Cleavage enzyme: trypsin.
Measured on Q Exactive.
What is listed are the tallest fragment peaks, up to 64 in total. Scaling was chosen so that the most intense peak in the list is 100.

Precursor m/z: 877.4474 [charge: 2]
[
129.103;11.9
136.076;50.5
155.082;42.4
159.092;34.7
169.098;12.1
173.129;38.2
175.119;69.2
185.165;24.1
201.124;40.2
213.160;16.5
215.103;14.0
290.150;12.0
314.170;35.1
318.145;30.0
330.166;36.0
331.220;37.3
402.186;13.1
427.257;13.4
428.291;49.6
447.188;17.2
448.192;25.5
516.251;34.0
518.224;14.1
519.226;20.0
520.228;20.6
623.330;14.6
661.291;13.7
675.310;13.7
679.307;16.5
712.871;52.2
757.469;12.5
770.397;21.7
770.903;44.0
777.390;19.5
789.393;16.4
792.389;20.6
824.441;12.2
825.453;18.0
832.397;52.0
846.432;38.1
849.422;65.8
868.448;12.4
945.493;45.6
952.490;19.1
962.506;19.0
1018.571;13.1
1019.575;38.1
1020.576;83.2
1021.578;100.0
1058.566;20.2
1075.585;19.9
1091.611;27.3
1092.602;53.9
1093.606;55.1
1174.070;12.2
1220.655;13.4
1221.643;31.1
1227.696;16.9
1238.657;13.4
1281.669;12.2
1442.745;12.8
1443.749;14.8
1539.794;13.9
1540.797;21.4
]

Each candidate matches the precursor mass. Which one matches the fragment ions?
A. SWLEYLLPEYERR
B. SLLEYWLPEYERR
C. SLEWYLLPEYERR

It is C, SLEWYLLPEYERR.

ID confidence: 0.99
Peak identities: 136.076 [immonium Y] | 159.092 [immonium W] | 173.129 [a2] | 175.119 [y1] | 201.124 [b2] | 330.166 [b3] | 331.220 [y2] | 516.251 [b4] | 623.330 [y4] | 661.291 [b5-H2O] | 675.310 [internal-PEYER] | 679.307 [b5] | 712.871 [y10++] | 777.390 [y11++] | 792.389 [b6] | 832.397 [y6-NH3] | 849.422 [y6] | 868.448 [precursor-H2O++] | 945.493 [y7-NH3] | 962.506 [y7] | 1058.566 [y8-NH3] | 1075.585 [y8] | 1220.655 [y9-H2O] | 1221.643 [y9-NH3] | 1238.657 [y9]